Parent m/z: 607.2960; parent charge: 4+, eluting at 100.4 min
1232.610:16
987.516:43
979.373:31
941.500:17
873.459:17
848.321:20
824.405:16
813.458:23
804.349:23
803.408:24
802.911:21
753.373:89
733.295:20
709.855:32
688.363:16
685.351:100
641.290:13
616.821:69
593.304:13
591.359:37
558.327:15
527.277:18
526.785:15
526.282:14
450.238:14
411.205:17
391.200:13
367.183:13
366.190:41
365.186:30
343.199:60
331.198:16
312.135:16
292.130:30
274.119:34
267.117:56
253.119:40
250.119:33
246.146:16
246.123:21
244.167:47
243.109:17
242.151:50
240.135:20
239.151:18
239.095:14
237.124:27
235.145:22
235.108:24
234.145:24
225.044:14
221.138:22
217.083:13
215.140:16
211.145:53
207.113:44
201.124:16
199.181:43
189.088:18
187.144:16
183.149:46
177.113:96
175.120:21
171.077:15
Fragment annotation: 244.17 [y2]; 331.20 [y3]; 685.35 [y6]; 813.46 [y7]; 941.50 [y8]; 1232.61 [y10]; 616.82 [y10++]; 709.86 [y11++]; 753.37 [y12++]; 802.91 [y13++]; 526.28 [y9-H2O++]; 641.29 [b7-H2O]; 804.35 [b8-H2O]; 526.79 [y9-H2O++ isotope]; 803.41 [y13++ isotope]
Proposed sequence: ASENVGTYVSWYQQKPEQSPK
Confidence: strong, 90%
Modified residues: none
Theoretical neutral mass: 2425.1550 Da
Share of listed intensity explained: 28%
Bond coverage: 9 of 20
Observed mass: 2425.155 Da

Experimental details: Proteins were digested with trypsin. The measurements used Q Exactive HF as the mass spectrometer and HCD for fragmentation.